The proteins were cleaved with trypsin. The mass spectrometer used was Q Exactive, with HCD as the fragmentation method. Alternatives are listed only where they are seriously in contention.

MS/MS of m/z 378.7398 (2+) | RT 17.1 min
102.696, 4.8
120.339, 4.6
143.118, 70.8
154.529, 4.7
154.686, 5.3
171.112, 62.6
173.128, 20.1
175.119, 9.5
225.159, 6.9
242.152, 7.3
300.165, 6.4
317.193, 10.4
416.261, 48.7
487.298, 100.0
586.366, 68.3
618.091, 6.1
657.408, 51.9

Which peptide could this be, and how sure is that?
1) VAVAVAAR (0.99)

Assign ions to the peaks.
m/z 175.119: y1
m/z 317.193: y3
m/z 416.261: y4
m/z 487.298: y5
m/z 586.366: y6
m/z 657.408: y7
m/z 171.112: b2
m/z 300.165: y3-NH3
m/z 143.118: a2
m/z 242.152: int AVA

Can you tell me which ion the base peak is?
m/z 487.298 represents y5, namely the last 5 residues (AVAAR), charge 1+.

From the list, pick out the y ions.
y1, y3, y4, y5, y6 and y7.

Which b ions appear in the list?
b2.

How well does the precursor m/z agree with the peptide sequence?
Theory gives m/z 378.7400; the error is then -0.4 ppm.